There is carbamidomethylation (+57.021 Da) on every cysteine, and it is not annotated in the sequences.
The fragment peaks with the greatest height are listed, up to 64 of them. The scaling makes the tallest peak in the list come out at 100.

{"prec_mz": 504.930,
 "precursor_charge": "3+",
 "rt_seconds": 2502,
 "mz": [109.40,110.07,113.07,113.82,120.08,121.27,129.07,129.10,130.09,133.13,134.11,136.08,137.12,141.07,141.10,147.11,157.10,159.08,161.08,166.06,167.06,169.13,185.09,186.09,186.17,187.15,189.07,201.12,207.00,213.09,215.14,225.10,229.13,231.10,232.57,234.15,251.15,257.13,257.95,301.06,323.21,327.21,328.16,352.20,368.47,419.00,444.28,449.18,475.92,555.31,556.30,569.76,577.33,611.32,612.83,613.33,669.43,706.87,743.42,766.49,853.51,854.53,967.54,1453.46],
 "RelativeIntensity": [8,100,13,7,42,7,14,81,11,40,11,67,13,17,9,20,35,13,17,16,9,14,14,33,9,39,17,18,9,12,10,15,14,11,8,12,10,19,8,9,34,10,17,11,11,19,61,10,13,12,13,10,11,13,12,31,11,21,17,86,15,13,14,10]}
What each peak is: a2 129.10, y1-17 130.09, y1 147.11, b2 157.10, y2 234.15, internal-PPK 323.21, y4 444.28, y6 669.43, y7 766.49
Best match: VGMADAN[Deamidated]SPPKPLSK
P(correct): 55%
Other candidates: VGMADANSPPKPLSK via the M+1 peak 40%
The 1 Da shift has two readings: isotope or deamidation.
Protein match: DNA (cytosine-5)-methyltransferase 1 (DNMT1, P26358)
Species: Homo sapiens

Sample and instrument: Sample from Homo sapiens. The sample: material: cultured cells; fraction: HILIC fraction 12. Protein cleavage by trypsin. Fragmentation method: HCD.